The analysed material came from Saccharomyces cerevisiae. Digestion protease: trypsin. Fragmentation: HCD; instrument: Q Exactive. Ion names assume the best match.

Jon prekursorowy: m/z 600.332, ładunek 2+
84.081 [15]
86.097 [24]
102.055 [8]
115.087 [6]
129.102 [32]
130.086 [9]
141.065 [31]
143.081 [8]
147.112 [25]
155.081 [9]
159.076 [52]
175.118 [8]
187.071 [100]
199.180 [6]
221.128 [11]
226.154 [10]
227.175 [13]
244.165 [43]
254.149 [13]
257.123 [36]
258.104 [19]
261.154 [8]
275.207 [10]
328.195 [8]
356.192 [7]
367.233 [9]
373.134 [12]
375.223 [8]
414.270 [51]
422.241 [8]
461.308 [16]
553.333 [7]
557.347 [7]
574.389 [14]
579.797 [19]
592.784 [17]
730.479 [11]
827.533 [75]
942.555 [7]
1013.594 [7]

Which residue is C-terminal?
Lysine (K)

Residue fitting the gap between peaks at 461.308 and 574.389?
A difference of 113.081 is observed; it matches leucine or isoleucine (L/I), residue mass 113.084.

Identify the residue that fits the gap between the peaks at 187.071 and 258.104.
The interval measures 71.033 and matches alanine (A), residue mass 71.037.

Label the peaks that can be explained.
b2 at 187.071; y8 at 827.533; a2 at 159.076; y8(2+) at 414.270; y1-H2O at 129.102; y1 at 147.112; imm L/I at 86.097; b3 at 258.104; y4 at 461.308; imm K-NH3 at 84.081; y5 at 574.389; int. PGV at 254.149; b4 at 373.134; y7 at 730.479; y2 at 275.207; y1-NH3 at 130.086; int. PG at 155.081; int. PGVI at 367.233; imm E at 102.055; y10 at 1013.594; int. PGVISV at 553.333; y9 at 942.555

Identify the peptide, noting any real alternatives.
GEADPGVISVKK (99%)